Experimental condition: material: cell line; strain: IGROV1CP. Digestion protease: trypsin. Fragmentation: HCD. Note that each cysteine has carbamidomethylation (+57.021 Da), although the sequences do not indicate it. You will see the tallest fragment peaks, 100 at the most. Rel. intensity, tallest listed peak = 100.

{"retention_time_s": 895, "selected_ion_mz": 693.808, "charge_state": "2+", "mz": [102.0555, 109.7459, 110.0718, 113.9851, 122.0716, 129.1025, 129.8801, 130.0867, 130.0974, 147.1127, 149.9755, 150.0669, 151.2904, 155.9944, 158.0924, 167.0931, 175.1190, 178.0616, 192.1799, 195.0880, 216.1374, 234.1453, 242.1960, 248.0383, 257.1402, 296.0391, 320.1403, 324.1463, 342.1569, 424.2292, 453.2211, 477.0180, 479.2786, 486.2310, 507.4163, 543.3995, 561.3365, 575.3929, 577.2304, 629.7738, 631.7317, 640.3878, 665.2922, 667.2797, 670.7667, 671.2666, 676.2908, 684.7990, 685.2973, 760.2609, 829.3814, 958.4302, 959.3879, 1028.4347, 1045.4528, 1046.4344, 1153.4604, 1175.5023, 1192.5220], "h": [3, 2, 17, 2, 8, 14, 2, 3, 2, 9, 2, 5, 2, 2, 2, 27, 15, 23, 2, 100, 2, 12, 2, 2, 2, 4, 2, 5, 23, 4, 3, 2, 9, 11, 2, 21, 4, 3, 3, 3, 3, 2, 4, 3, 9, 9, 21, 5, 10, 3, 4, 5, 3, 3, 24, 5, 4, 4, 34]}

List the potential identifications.
GHFSETNQHDSK [confident, 99%]

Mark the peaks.
195.0880 (b(2)), 1192.5220 (y(10)), 167.0931 (a(2)), 1045.4528 (y(9)), 342.1569 (b(3)), 110.0718 (imm(H)), 129.1025 (y(1)-18), 234.1453 (y(2)), 486.2310 (y(4)), 685.2973 (parent-17(2+)), 147.1127 (y(1)), 324.1463 (b(3)-18), 684.7990 (parent-18(2+)), 958.4302 (y(8)), 829.3814 (y(7)), 1175.5023 (y(10)-17), 1153.4604 (b(10)), 665.2922 (y(11)(2+)), 1028.4347 (y(9)-17), 102.0555 (imm(E)), 130.0867 (y(1)-17), 577.2304 (b(10)(2+)), 216.1374 (y(2)-18)

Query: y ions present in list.
y1, y2, y4, y7, y8, y9, y10 and y11.